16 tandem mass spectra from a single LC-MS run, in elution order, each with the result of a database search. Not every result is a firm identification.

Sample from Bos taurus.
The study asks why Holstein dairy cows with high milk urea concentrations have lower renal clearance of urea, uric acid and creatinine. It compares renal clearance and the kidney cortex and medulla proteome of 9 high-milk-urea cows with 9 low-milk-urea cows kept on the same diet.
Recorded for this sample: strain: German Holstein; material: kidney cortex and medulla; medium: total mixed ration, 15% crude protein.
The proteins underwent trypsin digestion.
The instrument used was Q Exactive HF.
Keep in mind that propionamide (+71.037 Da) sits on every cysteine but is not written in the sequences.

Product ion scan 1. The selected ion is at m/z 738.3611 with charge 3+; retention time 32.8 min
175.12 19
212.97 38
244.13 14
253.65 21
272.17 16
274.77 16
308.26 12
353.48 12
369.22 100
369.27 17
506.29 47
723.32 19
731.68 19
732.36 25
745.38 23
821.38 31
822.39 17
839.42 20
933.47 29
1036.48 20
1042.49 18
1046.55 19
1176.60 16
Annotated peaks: 175.12 (y1 +R), 272.17 (y2 +P), 369.22 (y3 +P), 506.29 (y4 +H), 253.65 (y4++), 821.38 (y7 +AED), 1036.48 (y9 +SQ), 244.13 (b2 +KD), 723.32 (b6), 933.47 (b8 +PL), 1046.55 (b9 +L), 731.68 (parent-H2O+++)
Candidate: KDYQTSPLLESQAEDHPPR as its M+2 isotope 0.95
Modified residues: none
Theoretical neutral mass: 2210.0604 Da
From protein: Scinderin (SCIN, Q28046)
Taxon: Bos taurus

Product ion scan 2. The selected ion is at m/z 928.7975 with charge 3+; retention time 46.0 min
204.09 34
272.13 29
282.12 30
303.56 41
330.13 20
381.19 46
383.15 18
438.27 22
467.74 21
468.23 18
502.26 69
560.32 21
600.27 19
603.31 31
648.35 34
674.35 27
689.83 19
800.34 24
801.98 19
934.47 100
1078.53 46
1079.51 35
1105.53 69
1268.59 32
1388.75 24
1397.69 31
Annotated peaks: 502.26 (y4), 603.31 (y5 +T), 674.35 (y6 +A), 934.47 (y8 +PY), 467.74 (y8++), 1105.53 (y10 +GN), 1268.59 (y11 +Y), 282.12 (b3 +SGH), 381.19 (b4 +V), 648.35 (b7 +PAV), 1078.53 (b11), 438.27 (internal-QPVL)
Candidate: SGHVPAVSNTQPVLQYGNPYATPETR as its M+1 isotope 0.90
Modified residues: none
Theoretical neutral mass: 2782.3675 Da
From protein: Tax1-binding protein 1 homolog (TAX1BP1, Q2KJE0)
Taxon: Bos taurus

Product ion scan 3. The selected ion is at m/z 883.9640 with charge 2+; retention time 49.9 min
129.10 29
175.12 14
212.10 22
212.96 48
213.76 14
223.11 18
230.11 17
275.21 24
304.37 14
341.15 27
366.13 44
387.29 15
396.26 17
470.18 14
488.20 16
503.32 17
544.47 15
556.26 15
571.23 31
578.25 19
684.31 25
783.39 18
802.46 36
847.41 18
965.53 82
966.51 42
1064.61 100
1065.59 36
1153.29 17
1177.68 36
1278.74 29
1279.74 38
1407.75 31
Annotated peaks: 275.21 (y2 +KK), 503.32 (y4 +DL), 802.46 (y7 +ADI), 965.53 (y8 +Y), 1064.61 (y9 +V), 1177.68 (y10 +I), 1278.74 (y11 +T), 1407.75 (y12 +E), 230.11 (b3 +AGT), 488.20 (b5 +EE), 129.10 (y1-H2O), 212.10 (b3-H2O), 341.15 (b4-H2O), 470.18 (b5-H2O), 571.23 (b6-H2O), 684.31 (b7-H2O), 783.39 (b8-H2O), 1279.74 (y11 isotope)
Candidate: AGTEETIVYADIDLKK as its M+1 isotope 0.99
Modified residues: none
Theoretical neutral mass: 1764.9145 Da
From protein: Omega-amidase NIT2 (NIT2, Q2T9R6)
Taxon: Bos taurus

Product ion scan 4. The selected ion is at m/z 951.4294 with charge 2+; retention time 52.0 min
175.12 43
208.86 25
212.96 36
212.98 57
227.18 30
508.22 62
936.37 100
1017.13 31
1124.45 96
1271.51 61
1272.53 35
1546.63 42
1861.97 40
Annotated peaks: 175.12 (y1 +R), 508.22 (y4 +SMD), 936.37 (y8), 1124.45 (y10 +ST), 1271.51 (y11 +F), 227.18 (b2 +LL)
Candidate: LLQTCFSTPTDDSMDR as its M+1 isotope 0.90
Modified residues: only the fixed ones
Theoretical neutral mass: 1899.8343 Da
From protein: Hsp70-binding protein 1 (HSPBP1, Q2KJ77)
Taxon: Bos taurus

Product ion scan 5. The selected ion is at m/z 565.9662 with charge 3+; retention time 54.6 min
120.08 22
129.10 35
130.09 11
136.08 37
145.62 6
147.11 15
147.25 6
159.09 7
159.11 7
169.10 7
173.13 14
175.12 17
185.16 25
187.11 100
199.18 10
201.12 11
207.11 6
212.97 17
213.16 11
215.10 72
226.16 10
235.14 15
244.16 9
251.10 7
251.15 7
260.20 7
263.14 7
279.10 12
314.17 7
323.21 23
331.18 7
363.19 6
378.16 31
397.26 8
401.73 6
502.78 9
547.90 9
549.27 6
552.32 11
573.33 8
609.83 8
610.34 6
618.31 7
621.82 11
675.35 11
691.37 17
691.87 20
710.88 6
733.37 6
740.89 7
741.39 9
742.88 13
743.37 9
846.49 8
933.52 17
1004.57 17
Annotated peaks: 147.11 (y1 +K), 260.20 (y2 +L), 397.26 (y3 +H), 846.49 (y7), 933.52 (y8 +S), 1004.57 (y9 +A), 502.78 (y9++), 552.32 (y10++ +V), 609.83 (y11++ +D), 691.37 (y12++ +Y), 740.89 (y13++ +V), 215.10 (b2 +DV), 314.17 (b3 +V), 129.10 (y1-H2O), 130.09 (y1-NH3), 187.11 (a2), 235.14 (internal-VY-CO), 251.10 (internal-YD-CO), 251.15 (internal-HL), 263.14 (internal-VY), 279.10 (internal-YD), 378.16 (internal-VYD), 136.08 (immonium Y), 691.87 (y12++ isotope), 741.39 (y13++ isotope)
Candidate: DVVYDVASQAHLHLK as its M+1 isotope 0.99
Modified residues: none
Theoretical neutral mass: 1693.8788 Da
From protein: NADH dehydrogenase (ubiquinone) complex I, assembly factor 6 (NDUFAF6, A7YVD7)
Taxon: Bos taurus

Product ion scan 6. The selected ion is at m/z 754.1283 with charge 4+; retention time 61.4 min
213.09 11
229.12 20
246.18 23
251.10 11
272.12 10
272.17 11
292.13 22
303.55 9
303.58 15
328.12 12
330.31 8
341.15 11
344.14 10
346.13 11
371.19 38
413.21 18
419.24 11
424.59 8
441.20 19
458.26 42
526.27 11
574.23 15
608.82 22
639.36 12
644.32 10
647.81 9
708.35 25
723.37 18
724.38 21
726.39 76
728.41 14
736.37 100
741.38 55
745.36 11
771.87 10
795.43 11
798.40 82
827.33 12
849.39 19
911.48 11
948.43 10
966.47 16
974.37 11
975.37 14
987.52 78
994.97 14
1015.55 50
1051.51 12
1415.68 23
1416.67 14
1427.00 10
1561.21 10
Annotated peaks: 246.18 (y2 +VK), 458.26 (y4 +PD), 644.32 (y6 +GE), 741.38 (y7 +P), 371.19 (y7++), 798.40 (y8 +G), 911.48 (y9 +L), 723.37 (y21+++), 346.13 (b3 +ETD), 574.23 (b5 +LD), 994.97 (b19++), 1051.51 (b20++ +I), 213.09 (b2-H2O), 328.12 (b3-H2O), 441.20 (b4-H2O), 827.33 (b8-H2O), 771.87 (b15-NH3++), 272.12 (internal-PSS), 341.15 (internal-GPGE), 344.14 (internal-DLD)
Candidate: ETDLDPSSPVVGPQHNTVDILGPGEPDVK as its M+1 isotope 0.90
Modified residues: none
Theoretical neutral mass: 3011.4724 Da
From protein: Amino acid transporter heavy chain SLC3A1 (SLC3A1, Q3SZF7)
Taxon: Bos taurus

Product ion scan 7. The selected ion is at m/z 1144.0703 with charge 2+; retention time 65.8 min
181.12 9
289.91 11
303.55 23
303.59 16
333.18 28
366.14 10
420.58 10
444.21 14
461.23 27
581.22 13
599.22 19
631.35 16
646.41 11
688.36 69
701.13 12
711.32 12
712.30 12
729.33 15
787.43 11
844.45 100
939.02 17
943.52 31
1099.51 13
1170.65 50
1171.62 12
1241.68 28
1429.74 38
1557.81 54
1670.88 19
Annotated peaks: 333.18 (y3 +GEK), 461.23 (y4 +Q), 631.35 (y6 +GI), 688.36 (y7 +G), 787.43 (y8 +V), 844.45 (y9 +G), 943.52 (y10 +V), 1170.65 (y13 +GGL), 1241.68 (y14 +A), 1429.74 (y16 +GM), 1557.81 (y18 +GA), 1670.88 (y19 +L), 729.33 (b8), 444.21 (y4-NH3), 599.22 (b7-NH3), 711.32 (b8-H2O), 712.30 (b8-NH3)
Candidate: GGWGSGNLGAGMAGGLVGVGGIQGEK as its M+1 isotope 0.90
Modified residues: none
Theoretical neutral mass: 2285.1223 Da
From protein: KRT18 protein (KRT18, A6H7D3)
Taxon: Bos taurus

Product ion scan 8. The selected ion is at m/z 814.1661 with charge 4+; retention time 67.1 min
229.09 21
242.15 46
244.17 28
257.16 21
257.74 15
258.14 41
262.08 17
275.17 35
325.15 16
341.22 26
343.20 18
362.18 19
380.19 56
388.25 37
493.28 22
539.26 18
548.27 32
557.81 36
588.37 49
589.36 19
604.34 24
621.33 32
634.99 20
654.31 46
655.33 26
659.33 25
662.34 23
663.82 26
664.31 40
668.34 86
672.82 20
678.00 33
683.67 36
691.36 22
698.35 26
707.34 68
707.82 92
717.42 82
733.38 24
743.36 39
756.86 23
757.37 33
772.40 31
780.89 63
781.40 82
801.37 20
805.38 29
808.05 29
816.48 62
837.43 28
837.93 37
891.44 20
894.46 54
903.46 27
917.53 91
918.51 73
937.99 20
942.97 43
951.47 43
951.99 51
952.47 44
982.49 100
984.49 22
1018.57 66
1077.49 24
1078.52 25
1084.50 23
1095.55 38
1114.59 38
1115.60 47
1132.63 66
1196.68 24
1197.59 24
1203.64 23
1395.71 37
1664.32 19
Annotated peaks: 275.17 (y2 +QK), 388.25 (y3 +I), 588.37 (y5 +SL), 717.42 (y6 +E), 816.48 (y7 +V), 917.53 (y8 +T), 1132.63 (y10 +NT), 1203.64 (y11 +A), 984.49 (y17++), 781.40 (y27++++), 380.19 (b3 +EIH), 493.28 (b4 +L), 621.33 (b5 +Q), 1018.57 (b9), 780.89 (b13++), 837.43 (b14++ +I), 894.46 (b15++ +N), 951.47 (b16++ +N), 683.67 (b17+++ +M[Oxidation]), 707.34 (b18+++ +A), 257.16 (y2-H2O), 258.14 (y2-NH3), 1114.59 (y10-H2O), 1115.60 (y10-NH3), 557.81 (y10-H2O++), 837.93 (y15-NH3++), 362.18 (b3-H2O), 1395.71 (b12-H2O), 698.35 (b12-H2O++), 942.97 (b16-NH3++), 229.09 (internal-NN), 242.15 (internal-LQ), 262.08 (internal-NM[Oxidation])
Candidate: EIHLQIGQVHEEFINNM[Oxidation]ANTTVESLIQK as its M+2 isotope 0.98
Modified residues: oxidation on M17
Theoretical neutral mass: 3250.6292 Da
From protein: F-BAR domain only protein 2 (FCHO2, A0A3Q1NNG9)
Taxon: Bos taurus

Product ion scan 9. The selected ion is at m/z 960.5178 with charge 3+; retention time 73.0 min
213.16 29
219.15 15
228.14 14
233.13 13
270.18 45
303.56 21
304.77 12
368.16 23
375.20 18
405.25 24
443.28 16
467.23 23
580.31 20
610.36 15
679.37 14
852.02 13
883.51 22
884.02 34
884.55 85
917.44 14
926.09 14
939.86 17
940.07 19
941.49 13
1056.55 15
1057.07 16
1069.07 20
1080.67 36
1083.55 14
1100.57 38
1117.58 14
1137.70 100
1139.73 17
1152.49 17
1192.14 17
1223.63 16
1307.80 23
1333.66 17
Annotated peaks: 884.55 (y9), 1080.67 (y11 +PV), 1137.70 (y12 +G), 1307.80 (y14 +GI), 883.51 (y18++), 1056.55 (y21++ +GCD), 213.16 (b2 +IV), 270.18 (b3 +G), 580.31 (b5 +YF), 679.37 (b6 +V), 368.16 (internal-GYF), 467.23 (internal-VGYF), 884.02 (y18++ isotope)
Candidate: IVGYFVSGCDPTIM[Oxidation]GIGPVPAISGALKK as its M+2 isotope 0.90
Modified residues: oxidation on M14
Theoretical neutral mass: 2876.5180 Da
From protein: 3-ketoacyl-CoA thiolase, mitochondrial (ACAA2, Q3T0R7)
Taxon: Bos taurus

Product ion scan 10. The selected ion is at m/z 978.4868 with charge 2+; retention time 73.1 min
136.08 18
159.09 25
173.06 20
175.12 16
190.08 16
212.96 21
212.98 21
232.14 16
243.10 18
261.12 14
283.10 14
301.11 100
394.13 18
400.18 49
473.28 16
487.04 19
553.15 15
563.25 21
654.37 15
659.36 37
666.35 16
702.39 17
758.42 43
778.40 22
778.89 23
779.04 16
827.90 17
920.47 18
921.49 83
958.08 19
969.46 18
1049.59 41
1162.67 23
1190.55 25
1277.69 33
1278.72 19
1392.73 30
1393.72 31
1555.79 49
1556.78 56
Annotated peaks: 175.12 (y1 +R), 232.14 (y2 +G), 473.28 (y4 +LQ), 659.36 (y5 +W), 758.42 (y6 +V), 921.49 (y7 +Y), 1049.59 (y8 +K), 1162.67 (y9 +L), 1277.69 (y10 +D), 1392.73 (y11 +D), 1555.79 (y12 +Y), 778.40 (y12++), 920.47 (y15++ +GQV), 173.06 (b2 +DG), 301.11 (b3 +Q), 400.18 (b4 +V), 563.25 (b5 +Y), 283.10 (b3-H2O), 136.08 (immonium Y), 159.09 (immonium W), 1393.72 (y11 isotope), 1556.78 (y12 isotope)
Candidate: DGQVYDDLKYVWLQGR as its M+1 isotope 0.99
Modified residues: none
Theoretical neutral mass: 1953.9585 Da
From protein: N-acylglucosamine 2-epimerase (RENBP, Q2KIS1)
Taxon: Bos taurus

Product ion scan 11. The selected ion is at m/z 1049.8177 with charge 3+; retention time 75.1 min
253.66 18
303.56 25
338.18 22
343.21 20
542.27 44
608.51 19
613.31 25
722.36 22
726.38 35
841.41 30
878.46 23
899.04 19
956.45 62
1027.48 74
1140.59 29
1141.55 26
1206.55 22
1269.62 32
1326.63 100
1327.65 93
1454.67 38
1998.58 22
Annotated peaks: 338.18 (y2 +YR), 542.27 (y4 +GF), 613.31 (y5 +A), 726.38 (y6 +L), 841.41 (y7 +D), 956.45 (y8 +D), 1027.48 (y9 +A), 1140.59 (y10 +L), 1269.62 (y11 +E), 1326.63 (y12 +G), 1454.67 (y13 +Q)
Candidate: SSLEAGKTYEM[Oxidation]ETTFQGELADDLAGFYR as its M+2 isotope 0.90
Modified residues: oxidation on M11
Theoretical neutral mass: 3144.4234 Da
From protein: Aminopeptidase N (ANPEP, P79098)
Taxon: Bos taurus

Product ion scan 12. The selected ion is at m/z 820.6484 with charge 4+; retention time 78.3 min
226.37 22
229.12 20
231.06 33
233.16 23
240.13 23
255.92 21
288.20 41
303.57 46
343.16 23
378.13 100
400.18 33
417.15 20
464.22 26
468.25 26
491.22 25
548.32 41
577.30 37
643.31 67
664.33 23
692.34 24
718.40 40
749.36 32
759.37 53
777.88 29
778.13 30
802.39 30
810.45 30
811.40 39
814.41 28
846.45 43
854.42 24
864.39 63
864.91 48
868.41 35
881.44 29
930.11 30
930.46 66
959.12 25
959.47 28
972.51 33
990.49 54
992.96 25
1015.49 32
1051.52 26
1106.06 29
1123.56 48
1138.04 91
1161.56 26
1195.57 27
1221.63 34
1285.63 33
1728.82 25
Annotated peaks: 1285.63 (y10), 643.31 (y10++), 864.39 (y14++), 1138.04 (y19++), 231.06 (b2 +DD), 378.13 (b3 +F), 491.22 (b4 +L), 1221.63 (y10-CH4SO), 1106.06 (y19-CH4SO++), 930.46 (b17-H2O++), 343.16 (internal-QVD), 400.18 (internal-GQVD), 548.32 (internal-PLSHL)
Candidate: DDFLGQVDIPLSHLPTEDPTM[Oxidation]ERPYTFK as its M+2 isotope 0.55

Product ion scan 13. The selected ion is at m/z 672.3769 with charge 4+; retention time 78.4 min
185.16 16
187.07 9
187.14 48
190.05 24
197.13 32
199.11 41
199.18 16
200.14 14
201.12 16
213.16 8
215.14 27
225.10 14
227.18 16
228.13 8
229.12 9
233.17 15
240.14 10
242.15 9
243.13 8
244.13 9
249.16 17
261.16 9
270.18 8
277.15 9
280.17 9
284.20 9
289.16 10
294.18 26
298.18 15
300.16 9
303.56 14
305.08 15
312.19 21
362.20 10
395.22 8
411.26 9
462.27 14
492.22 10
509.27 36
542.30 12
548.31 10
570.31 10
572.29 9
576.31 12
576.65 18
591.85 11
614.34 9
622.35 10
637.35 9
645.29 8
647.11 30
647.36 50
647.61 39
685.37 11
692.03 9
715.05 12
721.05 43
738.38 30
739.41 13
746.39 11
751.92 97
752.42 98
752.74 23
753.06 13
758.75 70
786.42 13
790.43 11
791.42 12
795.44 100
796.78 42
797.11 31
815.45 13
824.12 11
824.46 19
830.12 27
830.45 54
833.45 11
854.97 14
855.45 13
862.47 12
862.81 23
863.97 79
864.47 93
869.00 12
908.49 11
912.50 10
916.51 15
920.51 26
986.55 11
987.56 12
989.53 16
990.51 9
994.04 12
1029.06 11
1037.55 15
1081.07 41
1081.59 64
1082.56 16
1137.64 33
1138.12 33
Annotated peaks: 462.27 (y4), 989.53 (y9), 751.92 (y13++), 795.44 (y14++ +S), 863.97 (y15++ +H), 576.31 (y15+++), 920.51 (y16++ +L), 994.04 (y17++ +F), 1037.55 (y18++ +S), 692.03 (y18+++), 1081.07 (y19++ +S), 721.05 (y19+++), 758.75 (y20+++ +L), 830.12 (y22+++ +TI), 862.47 (y23+++ +P), 647.11 (y23++++), 197.13 (b2 +VP), 298.18 (b3 +T), 411.26 (b4 +I), 548.31 (b10++), 786.42 (y14-H2O++), 854.97 (y15-H2O++), 855.45 (y15-NH3++), 280.17 (b3-H2O), 270.18 (a3), 294.18 (internal-PTI-H2O), 312.19 (internal-PTI), 576.65 (y15+++ isotope), 647.36 (y23++++ isotope), 647.61 (y23++++ 2nd isotope), 752.42 (y13++ isotope), 830.45 (y22+++ isotope), 862.81 (y23+++ isotope), 864.47 (y15++ isotope)
Candidate: VPTILSSFLHSPFLRPSLTESSLR as its M+2 isotope 0.99
Modified residues: none
Theoretical neutral mass: 2683.4697 Da
From protein: Glutathione hydrolase 5 proenzyme (GGT5, A0AAA9TEN6)
Taxon: Bos taurus

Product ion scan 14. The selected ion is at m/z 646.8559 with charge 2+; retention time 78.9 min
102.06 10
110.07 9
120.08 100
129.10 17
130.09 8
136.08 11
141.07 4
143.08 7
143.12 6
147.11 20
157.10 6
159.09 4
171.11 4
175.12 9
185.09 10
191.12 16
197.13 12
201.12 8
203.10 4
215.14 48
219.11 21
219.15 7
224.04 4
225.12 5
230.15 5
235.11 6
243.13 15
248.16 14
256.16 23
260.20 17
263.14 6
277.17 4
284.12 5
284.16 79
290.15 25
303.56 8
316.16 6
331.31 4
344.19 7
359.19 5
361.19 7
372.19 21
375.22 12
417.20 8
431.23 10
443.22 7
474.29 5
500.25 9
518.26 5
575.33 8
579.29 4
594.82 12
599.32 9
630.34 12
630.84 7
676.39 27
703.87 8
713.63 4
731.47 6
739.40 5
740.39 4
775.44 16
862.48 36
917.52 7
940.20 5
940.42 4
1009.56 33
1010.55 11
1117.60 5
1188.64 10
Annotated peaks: 147.11 (y1 +K), 260.20 (y2 +L), 375.22 (y3 +D), 474.29 (y4 +V), 575.33 (y5 +T), 676.39 (y6 +T), 775.44 (y7 +V), 862.48 (y8 +S), 1009.56 (y9 +F), 185.09 (b2 +[Formyl]-GV), 284.16 (b3 +V), 431.23 (b4 +F), 518.26 (b5 +S), 129.10 (y1-H2O), 130.09 (y1-NH3), 500.25 (b5-H2O), 599.32 (b6-H2O), 157.10 (a2), 256.16 (a3), 201.12 (internal-VT), 203.10 (internal-TT), 235.11 (internal-FS), 417.20 (internal-TTVD), 120.08 (immonium F)
Candidate: [Formyl]-GVVFSVTTVDLK 0.85
Modified residues: formylation on the N-terminus
Theoretical neutral mass: 1291.7024 Da
Precursor mass error: -4.0 ppm
From protein: Chloride intracellular channel protein 4 (CLIC4, Q9XSA7)
Taxon: Bos taurus

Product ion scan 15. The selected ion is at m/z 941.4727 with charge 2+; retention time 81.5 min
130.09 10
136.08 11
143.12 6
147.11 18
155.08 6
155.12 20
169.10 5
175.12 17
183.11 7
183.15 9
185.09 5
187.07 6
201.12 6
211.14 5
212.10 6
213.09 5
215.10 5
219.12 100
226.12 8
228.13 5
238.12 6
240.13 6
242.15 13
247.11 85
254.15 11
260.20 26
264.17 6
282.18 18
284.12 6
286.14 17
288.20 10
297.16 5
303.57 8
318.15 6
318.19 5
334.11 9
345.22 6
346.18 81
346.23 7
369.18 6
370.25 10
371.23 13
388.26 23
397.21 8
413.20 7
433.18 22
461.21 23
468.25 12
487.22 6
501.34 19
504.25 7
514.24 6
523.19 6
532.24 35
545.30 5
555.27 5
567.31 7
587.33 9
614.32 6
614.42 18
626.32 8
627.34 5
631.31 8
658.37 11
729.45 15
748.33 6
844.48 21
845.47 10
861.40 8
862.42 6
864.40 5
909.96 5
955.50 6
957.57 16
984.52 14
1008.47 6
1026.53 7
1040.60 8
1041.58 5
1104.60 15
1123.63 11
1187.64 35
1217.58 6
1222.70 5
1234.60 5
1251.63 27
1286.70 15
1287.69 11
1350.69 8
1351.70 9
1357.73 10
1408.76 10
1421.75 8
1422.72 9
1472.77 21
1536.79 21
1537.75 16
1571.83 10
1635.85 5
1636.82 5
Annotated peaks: 147.11 (y1 +K), 260.20 (y2 +L), 388.26 (y3 +Q), 501.34 (y4 +L), 614.42 (y5 +L), 729.45 (y6 +D), 844.48 (y7 +D), 957.57 (y8 +L), 1251.63 (y10 +MM[Dioxidation]), 626.32 (y10++), 1350.69 (y11 +V), 1421.75 (y12 +A), 1536.79 (y13 +D), 1635.85 (y14 +V), 247.11 (b2 +M[Oxidation]V), 346.18 (b3 +V), 461.21 (b4 +D), 532.24 (b5 +A), 631.31 (b6 +V), 130.09 (y1-NH3), 370.25 (y3-H2O), 371.23 (y3-NH3), 1234.60 (y10-NH3), 183.11 (b2-CH4SO), 282.18 (b3-CH4SO), 397.21 (b4-CH4SO), 468.25 (b5-CH4SO), 514.24 (b5-H2O), 567.31 (b6-CH4SO), 219.12 (a2), 318.19 (a3), 504.25 (a5), 187.07 (internal-DA), 215.10 (internal-VD), 242.15 (internal-LQ), 286.14 (internal-VDA), 523.19 (internal-MM[Dioxidation]LD), 1351.70 (y11 isotope)
Candidate: M[Oxidation]VVDAVMM[Dioxidation]LDDLLQLK 0.60; or M[Oxidation]VVDAVM[Dioxidation]MLDDLLQLK 0.30
These differ only in where the modification sits.
From protein: T-complex protein 1 subunit eta (CCT7, Q2NKZ1)
Taxon: Bos taurus

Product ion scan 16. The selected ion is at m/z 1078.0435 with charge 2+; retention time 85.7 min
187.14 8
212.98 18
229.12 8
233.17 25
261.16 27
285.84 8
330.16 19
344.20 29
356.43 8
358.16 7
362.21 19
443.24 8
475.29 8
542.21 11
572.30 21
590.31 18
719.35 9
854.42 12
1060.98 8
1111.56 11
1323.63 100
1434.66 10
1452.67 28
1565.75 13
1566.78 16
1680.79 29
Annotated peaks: 1111.56 (y11), 1323.63 (y13 +PD), 1452.67 (y14 +E), 1565.75 (y15 +I), 1680.79 (y16 +D), 261.16 (b2 +FL), 362.21 (b3 +T), 475.29 (b4 +I), 590.31 (b5 +D), 1434.66 (y14-H2O), 344.20 (b3-H2O), 572.30 (b5-H2O), 233.17 (a2), 229.12 (internal-ID), 330.16 (internal-TID), 358.16 (internal-DIE)
Candidate: FLTIDIEPDIETLLSQGASA and a sodium ion in place of a proton (+21.982 Da), position not fixed by the fragments 0.40